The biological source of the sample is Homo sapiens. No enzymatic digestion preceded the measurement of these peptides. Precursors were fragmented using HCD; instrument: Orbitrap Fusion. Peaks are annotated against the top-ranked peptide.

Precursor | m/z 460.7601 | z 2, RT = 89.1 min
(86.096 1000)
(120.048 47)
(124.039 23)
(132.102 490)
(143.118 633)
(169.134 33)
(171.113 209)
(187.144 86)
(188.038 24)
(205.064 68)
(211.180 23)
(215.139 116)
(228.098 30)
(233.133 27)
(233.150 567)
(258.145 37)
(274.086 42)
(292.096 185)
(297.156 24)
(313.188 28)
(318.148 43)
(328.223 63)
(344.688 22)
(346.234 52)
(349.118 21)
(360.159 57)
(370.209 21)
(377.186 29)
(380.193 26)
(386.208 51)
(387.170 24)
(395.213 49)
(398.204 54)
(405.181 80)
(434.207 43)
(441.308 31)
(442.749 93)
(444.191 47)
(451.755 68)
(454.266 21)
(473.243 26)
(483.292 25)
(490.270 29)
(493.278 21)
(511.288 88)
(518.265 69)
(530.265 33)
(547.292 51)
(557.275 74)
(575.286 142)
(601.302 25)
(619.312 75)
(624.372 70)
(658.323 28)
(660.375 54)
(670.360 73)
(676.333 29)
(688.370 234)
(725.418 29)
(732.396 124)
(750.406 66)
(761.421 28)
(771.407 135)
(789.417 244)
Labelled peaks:
132.10 y1 +L
233.15 y2 +T
346.23 y3 +L
750.41 y7
171.11 b2 +GL
258.15 b3 +S
575.29 b6 +GM[+15.9949]I
688.37 b7 +L
789.42 b8 +T
215.14 y2-H2O
328.22 y3-H2O
441.31 y4-H2O
732.40 y7-H2O
297.16 b4-H2O
398.20 b5-CH4SO
444.19 b5-H2O
511.29 b6-CH4SO
557.28 b6-H2O
624.37 b7-CH4SO
670.36 b7-H2O
725.42 b8-CH4SO
771.41 b8-H2O
143.12 a2
547.29 a6
660.38 a7
761.42 a8
451.76 precursor-H2O 2+
205.06 int(GM[+15.9949])
274.09 int(SGM[+15.9949]-H2O)
292.10 int(SGM[+15.9949])
318.15 int(GM[+15.9949]I)
405.18 int(LSGM[+15.9949])
86.10 imm L/I
Best candidate: GLSGM[+15.9949]ILTL
P(correct): 99%
Other contenders: none
PTMs: oxidation on M5
Molecular formula: C40H73N9O13S
Error: +0.9 ppm
Protein match: Zinc phosphodiesterase ELAC protein 2 (ELAC2, Q9BQ52)